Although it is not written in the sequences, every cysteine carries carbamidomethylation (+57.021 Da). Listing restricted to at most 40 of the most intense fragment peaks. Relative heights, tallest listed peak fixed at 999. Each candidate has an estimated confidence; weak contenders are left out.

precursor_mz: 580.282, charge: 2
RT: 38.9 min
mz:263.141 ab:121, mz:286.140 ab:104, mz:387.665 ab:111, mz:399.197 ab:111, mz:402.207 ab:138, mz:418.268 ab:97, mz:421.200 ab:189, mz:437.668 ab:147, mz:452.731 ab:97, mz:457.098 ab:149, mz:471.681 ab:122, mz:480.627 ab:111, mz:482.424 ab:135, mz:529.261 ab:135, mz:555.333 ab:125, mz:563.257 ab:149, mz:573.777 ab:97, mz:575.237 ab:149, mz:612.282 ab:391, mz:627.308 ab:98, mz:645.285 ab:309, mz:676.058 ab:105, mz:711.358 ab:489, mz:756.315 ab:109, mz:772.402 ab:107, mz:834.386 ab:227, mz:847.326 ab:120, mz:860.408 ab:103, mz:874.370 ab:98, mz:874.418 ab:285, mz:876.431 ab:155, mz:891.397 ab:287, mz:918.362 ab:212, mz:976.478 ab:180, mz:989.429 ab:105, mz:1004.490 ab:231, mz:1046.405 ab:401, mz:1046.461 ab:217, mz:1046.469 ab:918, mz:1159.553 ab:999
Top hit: LGDYVDRGQH
P(correct): 99%
Not ruled out: none
Mods: none | Elemental formula: C49H74N16O17 | Explained intensity: 39% | Backbone bonds with an ion: 7 of 9 | Observed mass: 1158.549 Da | Peptide ends: one end was not made by the enzyme
What each peak is:
1159.553	precursor
711.358	y6
612.282	y5
645.285	b6-H2O
874.418	y7
1004.490	b9
1046.461	y9
876.431	b8
989.429	y8
286.140	b3

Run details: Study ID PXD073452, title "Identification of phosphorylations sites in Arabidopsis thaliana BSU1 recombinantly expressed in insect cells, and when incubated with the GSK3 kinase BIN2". The sample material stems from Arabidopsis thaliana. Recombinant proteins run on SDS-PAGE, Coomassie-stained bands excised and digested with trypsin or chymotrypsin; nano-LC C18 reversed-phase separation with data-dependent MS/MS on a timsTOF Pro (PASEF) or Orbitrap Fusion (HCD, ion trap MS2). Digest: chymotrypsin.